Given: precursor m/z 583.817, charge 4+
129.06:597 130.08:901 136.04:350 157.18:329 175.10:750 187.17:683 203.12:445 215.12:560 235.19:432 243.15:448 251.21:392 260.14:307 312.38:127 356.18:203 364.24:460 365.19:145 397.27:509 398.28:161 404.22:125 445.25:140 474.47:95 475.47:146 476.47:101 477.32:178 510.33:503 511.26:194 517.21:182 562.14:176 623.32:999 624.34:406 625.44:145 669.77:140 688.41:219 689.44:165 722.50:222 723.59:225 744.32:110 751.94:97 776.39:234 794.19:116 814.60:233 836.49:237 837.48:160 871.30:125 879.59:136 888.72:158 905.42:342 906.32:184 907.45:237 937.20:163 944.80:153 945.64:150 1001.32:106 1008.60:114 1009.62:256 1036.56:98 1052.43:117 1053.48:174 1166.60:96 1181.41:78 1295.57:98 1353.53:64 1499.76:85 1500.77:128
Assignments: y(2) +LK 260.14, y(3) +H 397.27, y(4) +L 510.33, y(5) +L 623.32, y(5)²⁺ 312.38, y(6) +V 722.50, y(7) +N 836.49, y(12) 1499.76, y(13)²⁺ +K 814.60, y(15)²⁺ +LF 944.80, b(2) +TT 203.12, b(4) +IE 445.25, y(1)-H2O 129.06, y(1)-NH3 130.08, y(2)-NH3 243.15, a(2) 175.10, y(3) iso1 398.28, y(4) iso1 511.26, y(5) iso1 624.34, y(7) iso1 837.48
First choice: TTIELFKFEEEENVLLHLK, probability 0.99
PTMs: none
Calculated monoisotopic mass: 2331.2362 Da
Order not shown by the fragments: I3-E4, L5-F6, F8-E12, L18-K19

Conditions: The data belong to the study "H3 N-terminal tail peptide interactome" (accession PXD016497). The analysed material came from Xenopus laevis. The sample: material: egg extract; extract: biotinylated H3.3 N-terminal tail peptide pull-down, streptavidin beads. The proteins underwent trypsin digestion. Acquisition: HCD on Orbitrap Fusion. Fragment tolerance: 0.5 m/z.